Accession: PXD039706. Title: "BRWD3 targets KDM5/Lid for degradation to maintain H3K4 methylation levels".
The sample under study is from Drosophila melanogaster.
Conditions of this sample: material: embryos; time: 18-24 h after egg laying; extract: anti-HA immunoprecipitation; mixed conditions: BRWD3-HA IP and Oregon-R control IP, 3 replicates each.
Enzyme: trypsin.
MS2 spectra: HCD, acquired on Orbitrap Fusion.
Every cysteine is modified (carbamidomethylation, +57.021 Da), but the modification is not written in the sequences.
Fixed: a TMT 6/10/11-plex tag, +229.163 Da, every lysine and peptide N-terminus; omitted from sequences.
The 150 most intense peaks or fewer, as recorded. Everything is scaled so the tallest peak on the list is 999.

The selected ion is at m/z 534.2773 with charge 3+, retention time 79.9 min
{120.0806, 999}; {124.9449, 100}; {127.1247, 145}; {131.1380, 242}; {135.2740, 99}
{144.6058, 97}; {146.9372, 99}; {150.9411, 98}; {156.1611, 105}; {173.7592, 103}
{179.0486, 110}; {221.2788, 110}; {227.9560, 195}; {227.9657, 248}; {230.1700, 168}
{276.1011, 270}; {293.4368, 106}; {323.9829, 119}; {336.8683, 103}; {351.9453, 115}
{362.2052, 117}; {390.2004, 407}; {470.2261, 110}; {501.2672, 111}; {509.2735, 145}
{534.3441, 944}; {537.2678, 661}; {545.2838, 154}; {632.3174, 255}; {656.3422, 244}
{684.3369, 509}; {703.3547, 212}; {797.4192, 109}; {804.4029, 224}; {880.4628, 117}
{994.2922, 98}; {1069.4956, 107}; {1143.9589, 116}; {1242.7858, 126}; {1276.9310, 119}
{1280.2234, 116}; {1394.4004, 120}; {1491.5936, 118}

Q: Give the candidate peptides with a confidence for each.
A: CFFLTASLRPC - secure

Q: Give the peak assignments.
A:
- F immonium, 120.08
- reporter, 127.12
- reporter, 131.14
- y1+, 179.05
- tag ion, 230.17
- y2+, 276.10
- a1+, 362.21
- b1+, 390.20
- a2+, 509.27
- b2+, 537.27
- y4+, 545.28
- y5+, 632.32
- a3+, 656.34
- b3+, 684.34
- y6+, 703.35
- b4+, 797.42
- y7+, 804.40
- b5-H2O+, 880.46

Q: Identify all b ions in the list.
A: b1, b2, b3 and b4.

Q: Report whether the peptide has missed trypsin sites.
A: Missed cleavages: none.

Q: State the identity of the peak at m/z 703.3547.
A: The signal at m/z 703.3547 is annotated y6+: the last 6 residues (ASLRPC), charge 1+.

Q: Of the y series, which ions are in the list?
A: y1, y2, y4, y5, y6 and y7.